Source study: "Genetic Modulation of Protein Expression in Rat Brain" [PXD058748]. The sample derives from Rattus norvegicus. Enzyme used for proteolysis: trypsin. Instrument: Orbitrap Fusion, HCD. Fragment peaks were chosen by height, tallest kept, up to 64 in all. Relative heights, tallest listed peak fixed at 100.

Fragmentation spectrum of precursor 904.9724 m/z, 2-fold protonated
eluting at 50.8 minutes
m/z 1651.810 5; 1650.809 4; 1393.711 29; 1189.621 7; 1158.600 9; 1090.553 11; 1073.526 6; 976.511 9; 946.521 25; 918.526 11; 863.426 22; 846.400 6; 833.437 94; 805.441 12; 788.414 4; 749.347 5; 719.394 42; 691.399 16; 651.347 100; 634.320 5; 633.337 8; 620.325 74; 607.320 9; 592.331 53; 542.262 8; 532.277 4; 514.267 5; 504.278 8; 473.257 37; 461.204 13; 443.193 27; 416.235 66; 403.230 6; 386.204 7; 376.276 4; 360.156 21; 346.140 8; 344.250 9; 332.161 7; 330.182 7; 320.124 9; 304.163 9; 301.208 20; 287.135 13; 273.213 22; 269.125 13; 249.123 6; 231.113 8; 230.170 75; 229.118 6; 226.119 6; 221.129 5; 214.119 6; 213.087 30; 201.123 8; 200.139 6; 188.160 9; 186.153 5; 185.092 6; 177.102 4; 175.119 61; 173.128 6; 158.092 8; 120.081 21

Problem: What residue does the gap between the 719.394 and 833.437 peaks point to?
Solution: The match is asparagine (N): gap 114.043, residue mass 114.043.

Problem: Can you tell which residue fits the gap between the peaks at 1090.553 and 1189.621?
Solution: Taking the difference yields 99.068, in agreement with valine (V), residue mass 99.068.

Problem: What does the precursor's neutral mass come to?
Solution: It comes to 1807.930 Da, via (m/z − 1.00728) × 2.

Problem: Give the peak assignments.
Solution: 175.119 y1+ +R | 304.163 y2+ +E | 403.230 y3+ +V | 504.278 y4+ +T | 651.347 y5+ +F | 863.426 y7+ +PD | 976.511 y8+ +L | 1090.553 y9+ +N | 1189.621 y10+ +V | 1393.711 y12+ +GF | 301.208 b1+ +[TMT6plex]-A | 416.235 b2+ +D | 473.257 b3+ +G | 620.325 b4+ +F | 719.394 b5+ +V | 833.437 b6+ +N | 946.521 b7+ +L | 1158.600 b9+ +PD | 158.092 y1-NH3+ | 287.135 y2-NH3+ | 386.204 y3-NH3+ | 633.337 y5-H2O+ | 634.320 y5-NH3+ | 749.347 y6-NH3+ | 846.400 y7-NH3+ | 1073.526 y9-NH3+ | 273.213 a1+ | 592.331 a4+ | 691.399 a5+ | 805.441 a6+ | 918.526 a7+ | 173.128 internal-TV-CO | 185.092 internal-PD-CO | 201.123 internal-TV | 213.087 internal-PD | 214.119 internal-VN | 221.129 internal-FT-CO | 229.118 internal-VE | 231.113 internal-FT-H2O | 249.123 internal-FT | 320.124 internal-DGF | 360.156 internal-PDF | 461.204 internal-PDFT | 120.081 F immonium | 230.170 intact tag

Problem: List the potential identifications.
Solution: [TMT6plex]-ADGFVNLPDFTVER - 99%

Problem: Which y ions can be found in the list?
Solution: y1, y2, y3, y4, y5, y7, y8, y9, y10 and y12.

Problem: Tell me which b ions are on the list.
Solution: b1, b2, b3, b4, b5, b6, b7 and b9.